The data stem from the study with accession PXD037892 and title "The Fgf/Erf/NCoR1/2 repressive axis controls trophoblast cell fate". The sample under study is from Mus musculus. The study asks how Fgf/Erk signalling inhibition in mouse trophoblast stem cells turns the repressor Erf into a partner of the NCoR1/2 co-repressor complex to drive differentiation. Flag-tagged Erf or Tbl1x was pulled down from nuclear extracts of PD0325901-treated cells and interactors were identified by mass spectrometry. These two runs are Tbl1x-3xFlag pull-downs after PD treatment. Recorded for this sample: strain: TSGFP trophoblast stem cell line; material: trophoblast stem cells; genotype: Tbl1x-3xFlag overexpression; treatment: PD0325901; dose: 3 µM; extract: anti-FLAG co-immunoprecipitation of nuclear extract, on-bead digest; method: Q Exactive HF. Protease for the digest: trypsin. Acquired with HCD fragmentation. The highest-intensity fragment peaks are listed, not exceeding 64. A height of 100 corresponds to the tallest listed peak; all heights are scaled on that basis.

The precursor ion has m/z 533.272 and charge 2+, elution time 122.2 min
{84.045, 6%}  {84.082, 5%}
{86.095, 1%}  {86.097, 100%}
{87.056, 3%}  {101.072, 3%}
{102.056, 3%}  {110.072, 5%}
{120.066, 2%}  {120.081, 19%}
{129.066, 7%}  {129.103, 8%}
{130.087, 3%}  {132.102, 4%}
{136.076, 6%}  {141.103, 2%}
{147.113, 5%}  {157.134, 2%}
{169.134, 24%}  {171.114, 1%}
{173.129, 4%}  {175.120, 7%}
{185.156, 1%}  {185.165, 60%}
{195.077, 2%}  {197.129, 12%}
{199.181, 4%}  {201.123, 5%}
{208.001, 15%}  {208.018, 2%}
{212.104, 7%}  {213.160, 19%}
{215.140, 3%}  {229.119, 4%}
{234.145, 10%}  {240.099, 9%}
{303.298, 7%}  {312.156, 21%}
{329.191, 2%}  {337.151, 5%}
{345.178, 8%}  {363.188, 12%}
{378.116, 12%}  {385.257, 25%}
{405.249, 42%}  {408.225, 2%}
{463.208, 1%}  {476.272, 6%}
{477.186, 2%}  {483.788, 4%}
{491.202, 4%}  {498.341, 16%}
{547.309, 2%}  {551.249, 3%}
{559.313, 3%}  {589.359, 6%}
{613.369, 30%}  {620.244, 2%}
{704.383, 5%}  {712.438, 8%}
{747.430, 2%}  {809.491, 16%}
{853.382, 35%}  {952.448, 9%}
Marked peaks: 84.05 E-18 immonium | 84.08 K-17 immonium | 86.10 L/I immonium | 102.06 E immonium | 129.10 y1-18 | 130.09 y1-17 | 147.11 y1 | 185.17 a2 | 201.12 int(DL-28) | 213.16 b2 | 229.12 int(DL) | 234.15 y2 | 345.18 y3-18 | 363.19 y3 | 378.12 int(C[Methylthio]DL) | 476.27 y4 | 477.19 b4 | 491.20 int(C[Methylthio]DLI) | 589.36 y5 | 704.38 y6 | 853.38 y7 | 952.45 y8
Rank 1: IVC[Methylthio]DLIESK - almost certain
Elemental formula: C45H80N10O15S2 | Theoretical neutral mass: 1064.5246 Da | Cleavages seen: 8 of 8 | From protein: Unconventional myosin-Ie (Myo1e, E9Q634) | Residues: 445-453